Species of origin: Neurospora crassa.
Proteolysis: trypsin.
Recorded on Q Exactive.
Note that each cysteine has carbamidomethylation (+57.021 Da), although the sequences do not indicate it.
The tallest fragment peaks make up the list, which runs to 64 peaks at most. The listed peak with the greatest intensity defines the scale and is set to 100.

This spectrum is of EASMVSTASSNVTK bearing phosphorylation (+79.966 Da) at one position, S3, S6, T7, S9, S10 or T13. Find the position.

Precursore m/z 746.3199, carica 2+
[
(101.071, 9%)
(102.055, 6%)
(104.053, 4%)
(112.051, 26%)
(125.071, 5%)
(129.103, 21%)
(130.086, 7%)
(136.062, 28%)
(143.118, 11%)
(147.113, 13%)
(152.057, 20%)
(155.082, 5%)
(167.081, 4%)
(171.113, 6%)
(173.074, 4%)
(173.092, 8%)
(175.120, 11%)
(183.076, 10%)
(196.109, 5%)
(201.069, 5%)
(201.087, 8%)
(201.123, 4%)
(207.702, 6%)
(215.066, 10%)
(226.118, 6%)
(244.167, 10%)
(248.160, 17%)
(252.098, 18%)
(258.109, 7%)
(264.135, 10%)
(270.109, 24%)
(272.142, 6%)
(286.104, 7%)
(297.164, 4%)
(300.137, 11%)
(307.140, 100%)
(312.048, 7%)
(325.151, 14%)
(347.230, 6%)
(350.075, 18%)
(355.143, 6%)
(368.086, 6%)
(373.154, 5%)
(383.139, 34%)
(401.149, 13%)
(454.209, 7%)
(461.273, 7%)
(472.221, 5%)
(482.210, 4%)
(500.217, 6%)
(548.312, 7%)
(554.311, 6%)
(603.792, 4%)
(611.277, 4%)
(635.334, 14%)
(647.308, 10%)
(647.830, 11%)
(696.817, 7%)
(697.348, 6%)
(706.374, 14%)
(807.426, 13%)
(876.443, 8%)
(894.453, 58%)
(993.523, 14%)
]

The site of modification is S3; the peptide is EAS(ph)MVSTASSNVTK. Localization to S3 is in line with b(3) at 368.086, y(9) at 894.453 and y(10) at 993.523; localization to S6 is not. Supporting ion data: y(8) at 807.426, y(9) at 894.453 and y(10) at 993.523. Fit: S3, not T7. What is seen for y(6) at 635.334, y(7) at 706.374 and y(9) at 894.453 fits S3 and does not fit S9.

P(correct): 99%
What each peak is: 102.055 a(1), 104.053 immonium M, 129.103 y(1)-H2O, 130.086 y(1)-NH3, 147.113 y(1), 173.092 a(2), 183.076 b(2)-H2O, 201.087 b(2), 248.160 y(2), 270.109 b(3)-H3PO4, 347.230 y(3), 350.075 b(3)-H2O, 368.086 b(3), 401.149 b(4)-H3PO4, 461.273 y(4), 500.217 b(5)-H3PO4, 635.334 y(6), 706.374 y(7), 807.426 y(8), 876.443 y(9)-H2O, 894.453 y(9), 993.523 y(10)